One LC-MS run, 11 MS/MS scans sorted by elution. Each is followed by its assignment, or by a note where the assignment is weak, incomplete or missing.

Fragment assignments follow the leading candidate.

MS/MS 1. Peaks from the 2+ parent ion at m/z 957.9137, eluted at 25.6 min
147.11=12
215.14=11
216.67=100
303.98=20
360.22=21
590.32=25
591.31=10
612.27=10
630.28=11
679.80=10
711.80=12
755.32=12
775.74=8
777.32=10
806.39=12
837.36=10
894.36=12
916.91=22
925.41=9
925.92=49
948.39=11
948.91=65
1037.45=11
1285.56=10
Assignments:
147.11 y1
360.22 y3
590.32 y5
806.39 y7
1037.45 y9
1285.56 y11
711.80 y12^2+
755.32 y13^2+
630.28 b5
777.32 b6
679.80 y12-CH4SO^2+
612.27 b5-H2O
215.14 a2
948.91 parent-H2O^2+
Best match: EIYSHM(ox)TC(cam)ATDTENVK, firm, 99%
Molecular formula: C78H123N21O31S2

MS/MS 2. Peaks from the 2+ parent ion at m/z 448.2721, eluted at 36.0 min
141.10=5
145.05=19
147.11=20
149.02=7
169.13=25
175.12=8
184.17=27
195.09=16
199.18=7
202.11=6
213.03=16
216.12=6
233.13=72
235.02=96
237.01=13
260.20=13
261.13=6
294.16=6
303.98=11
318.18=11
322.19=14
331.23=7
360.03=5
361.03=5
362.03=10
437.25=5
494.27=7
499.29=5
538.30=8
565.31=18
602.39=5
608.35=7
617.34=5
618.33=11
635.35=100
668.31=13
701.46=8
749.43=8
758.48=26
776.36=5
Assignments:
147.11 y1
260.20 y2
331.23 y3
602.39 y6
701.46 y7
758.48 y8
195.09 b2
294.16 b3
494.27 b5
565.31 b6
749.43 b8
618.33 b7-H2O
Best match: HGVSLAALK, firm, 99%
Molecular formula: C40H70N12O11

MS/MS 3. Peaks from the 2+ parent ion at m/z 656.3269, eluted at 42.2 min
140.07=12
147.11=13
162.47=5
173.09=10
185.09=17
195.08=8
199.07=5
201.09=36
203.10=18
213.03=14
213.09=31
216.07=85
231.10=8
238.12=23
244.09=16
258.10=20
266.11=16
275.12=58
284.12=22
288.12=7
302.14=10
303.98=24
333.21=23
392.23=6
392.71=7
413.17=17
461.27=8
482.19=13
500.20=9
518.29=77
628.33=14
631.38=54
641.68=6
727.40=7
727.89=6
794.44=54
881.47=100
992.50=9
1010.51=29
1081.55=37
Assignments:
147.11 y1
333.21 y3
461.27 y4
518.29 y5
631.38 y6
794.44 y7
881.47 y8
1010.51 y9
1081.55 y10
231.10 b2
302.14 b3
992.50 y9-H2O
213.09 b2-H2O
284.12 b3-H2O
413.17 b4-H2O
500.20 b5-H2O
203.10 a2
173.09 int(TA)
201.09 int(AE)
288.12 int(AES)
Best match: ETAESYLGQSVK, firm, 99%
Molecular formula: C56H90N14O22

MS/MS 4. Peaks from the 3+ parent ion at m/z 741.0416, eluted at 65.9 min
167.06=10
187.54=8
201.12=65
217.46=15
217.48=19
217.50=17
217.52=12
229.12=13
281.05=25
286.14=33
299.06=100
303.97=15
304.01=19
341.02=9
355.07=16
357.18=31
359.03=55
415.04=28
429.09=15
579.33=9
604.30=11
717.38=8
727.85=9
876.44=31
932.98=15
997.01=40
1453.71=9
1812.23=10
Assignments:
604.30 y5
717.38 y6
1453.71 y13
876.44 y16^2+
932.98 y17^2+
997.01 y19^2+
229.12 b2
286.14 b3
357.18 b4
201.12 a2
Best match: DLGAIAQVHAENGDIIAEEQK, good, 90%
Molecular formula: C94H153N27O35

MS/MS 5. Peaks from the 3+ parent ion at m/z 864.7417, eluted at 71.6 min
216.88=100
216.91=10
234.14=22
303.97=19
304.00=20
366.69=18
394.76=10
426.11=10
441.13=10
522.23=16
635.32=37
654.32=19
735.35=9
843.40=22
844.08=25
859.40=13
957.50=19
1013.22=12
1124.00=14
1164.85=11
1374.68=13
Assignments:
234.14 y2
522.23 b4
635.32 b5
366.69 b6^2+
Best match: RSYDIPPPPM(ox)DPEHDFYTAISK, tentative, 60%

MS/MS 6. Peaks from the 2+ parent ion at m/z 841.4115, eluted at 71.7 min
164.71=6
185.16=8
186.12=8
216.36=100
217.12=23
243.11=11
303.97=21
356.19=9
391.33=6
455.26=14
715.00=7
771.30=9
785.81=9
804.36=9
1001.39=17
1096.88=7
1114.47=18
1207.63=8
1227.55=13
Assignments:
771.30 y7
1001.39 y9
1114.47 y10
1227.55 y11
455.26 b4
217.12 y2-NH3
185.16 a2
356.19 int(INQ)
Best match: VINQILTEMDGM(ox)SSK, tentative, 50%; alternatively VINQILTEM(ox)DGMSSK, tentative, 40%
These differ only in where the modification sits.

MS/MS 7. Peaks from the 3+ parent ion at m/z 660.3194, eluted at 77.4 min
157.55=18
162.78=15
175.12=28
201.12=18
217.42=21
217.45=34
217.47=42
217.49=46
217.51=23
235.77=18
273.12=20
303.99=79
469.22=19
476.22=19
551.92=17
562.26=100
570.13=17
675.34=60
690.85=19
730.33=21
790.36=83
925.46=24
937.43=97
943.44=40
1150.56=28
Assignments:
175.12 y1
562.26 y5
675.34 y6
790.36 y7
937.43 y8
469.22 y8^2+
1150.56 y11
273.12 b4
730.33 b9
943.44 b12
201.12 int(IS)
Best match: GTGGVDTAAVGGVFDISNADR, good, 90%
Molecular formula: C82H131N25O32

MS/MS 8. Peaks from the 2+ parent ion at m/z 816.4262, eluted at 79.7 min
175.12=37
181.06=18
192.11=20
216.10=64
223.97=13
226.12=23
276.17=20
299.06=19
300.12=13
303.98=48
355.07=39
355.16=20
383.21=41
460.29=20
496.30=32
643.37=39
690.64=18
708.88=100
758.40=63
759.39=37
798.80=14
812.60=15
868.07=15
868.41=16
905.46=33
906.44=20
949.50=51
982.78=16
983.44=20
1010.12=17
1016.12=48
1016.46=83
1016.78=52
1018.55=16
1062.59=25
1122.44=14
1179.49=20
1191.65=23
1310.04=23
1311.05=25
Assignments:
175.12 y1
460.29 y4
949.50 y9
1062.59 y10
1191.65 y11
708.88 y13^2+
216.10 b2
355.16 int(PQE)
Best match: NTPQEIAM(ox)ATVTALR, good, 90%
Molecular formula: C68H118N20O24S

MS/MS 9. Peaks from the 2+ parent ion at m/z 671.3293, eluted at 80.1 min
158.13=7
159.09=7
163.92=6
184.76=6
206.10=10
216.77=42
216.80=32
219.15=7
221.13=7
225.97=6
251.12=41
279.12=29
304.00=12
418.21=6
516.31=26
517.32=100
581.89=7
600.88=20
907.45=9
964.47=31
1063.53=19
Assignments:
907.45 y8
964.47 y9
1063.53 y10
279.12 b2
251.12 a2
159.09 imm. W
Best match: MFVGGLSWDTTK, good, 90%
Molecular formula: C61H92N14O18S

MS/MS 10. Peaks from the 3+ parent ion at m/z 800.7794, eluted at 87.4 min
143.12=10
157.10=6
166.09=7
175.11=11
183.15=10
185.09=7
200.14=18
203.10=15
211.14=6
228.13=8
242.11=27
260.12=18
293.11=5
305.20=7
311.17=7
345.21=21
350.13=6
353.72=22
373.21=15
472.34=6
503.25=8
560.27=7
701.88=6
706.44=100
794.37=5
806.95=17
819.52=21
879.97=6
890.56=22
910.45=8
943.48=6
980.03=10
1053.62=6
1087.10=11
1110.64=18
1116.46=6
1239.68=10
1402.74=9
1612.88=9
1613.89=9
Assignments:
879.97 y17^2+
980.03 y19^2+
1087.10 y21^2+
228.13 b2
311.17 b3-H2O
200.14 a2
Best match: NITLSLVANPSHLEAVNPVVQGK, tentative, 60%
Probably co-isolated: TTGIVM(ox)DSGDGVTHTVPIYEGYALPHAILR (4+), giving b2 203.10, b3 260.12, b4 373.21, y6 706.44, y7 819.52, y8 890.56, y9 1053.62, y10 1110.64, y11 1239.68, y12 1402.74, y14 1612.88

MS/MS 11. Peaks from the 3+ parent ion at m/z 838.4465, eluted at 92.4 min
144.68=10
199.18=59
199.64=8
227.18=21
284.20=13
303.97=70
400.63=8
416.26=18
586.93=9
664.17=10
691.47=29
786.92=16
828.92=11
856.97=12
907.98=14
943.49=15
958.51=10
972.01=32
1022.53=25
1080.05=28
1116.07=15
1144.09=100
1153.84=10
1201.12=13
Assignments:
416.26 y4
786.92 y15^2+
907.98 y17^2+
943.49 y18^2+
972.01 y19^2+
1022.53 y20^2+
1080.05 y21^2+
1144.09 y23^2+
227.18 b2
284.20 b3
199.18 a2
Best match: ILGADTGAELEETGRVLSIGDGIAR, good, 90%
Molecular formula: C106H181N31O39

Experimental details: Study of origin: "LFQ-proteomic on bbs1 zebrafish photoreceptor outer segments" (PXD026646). The specimen is from Danio rerio. Proteins were proteolysed with trypsin. Spectra were recorded on Q Exactive HF using HCD fragmentation.